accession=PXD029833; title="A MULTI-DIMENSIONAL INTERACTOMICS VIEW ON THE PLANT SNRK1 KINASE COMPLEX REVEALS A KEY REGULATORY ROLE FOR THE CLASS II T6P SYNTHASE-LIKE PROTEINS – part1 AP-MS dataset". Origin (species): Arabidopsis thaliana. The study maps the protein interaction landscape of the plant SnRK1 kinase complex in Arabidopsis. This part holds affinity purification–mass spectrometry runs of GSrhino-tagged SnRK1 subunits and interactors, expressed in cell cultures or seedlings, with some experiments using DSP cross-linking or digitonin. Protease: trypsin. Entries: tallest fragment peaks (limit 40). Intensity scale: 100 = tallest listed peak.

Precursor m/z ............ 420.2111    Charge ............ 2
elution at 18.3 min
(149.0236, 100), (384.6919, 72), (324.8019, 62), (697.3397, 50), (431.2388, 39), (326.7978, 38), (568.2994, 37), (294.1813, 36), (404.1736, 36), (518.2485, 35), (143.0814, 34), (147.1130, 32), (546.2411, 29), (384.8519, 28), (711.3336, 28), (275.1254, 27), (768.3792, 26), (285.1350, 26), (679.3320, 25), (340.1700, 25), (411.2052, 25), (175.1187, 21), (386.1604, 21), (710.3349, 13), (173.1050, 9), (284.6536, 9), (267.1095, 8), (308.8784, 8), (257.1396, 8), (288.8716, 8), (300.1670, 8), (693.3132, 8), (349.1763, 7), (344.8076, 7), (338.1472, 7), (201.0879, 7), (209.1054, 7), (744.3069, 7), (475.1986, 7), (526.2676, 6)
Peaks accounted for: 384.69 [y6 2+]; 697.34 [y5]; 431.24 [y3]; 568.30 [y4]; 294.18 [y2]; 518.25 [a5]; 143.08 [b2]; 147.11 [y1]; 546.24 [b5]; 275.13 [HH internal]; 768.38 [y6]; 285.14 [HF internal]; 679.33 [y5-H2O]; 340.17 [y5-H2O 2+]; 411.21 [p-H2O 2+]; 284.65 [y4 2+]; 267.11 [EH internal]; 257.14 [HF-CO internal]; 693.31 [b6]; 349.18 [y5 2+]; 338.15 [AEH internal]; 201.09 [AE internal]
Best candidate: AAEHHFK [firm]
Calculated monoisotopic mass: 838.4086 Da
Explained intensity: 58%
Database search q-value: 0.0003
Protein's organism: Arabidopsis thaliana
Precursor neutral mass: 838.408 Da
Stretches of unproven order: none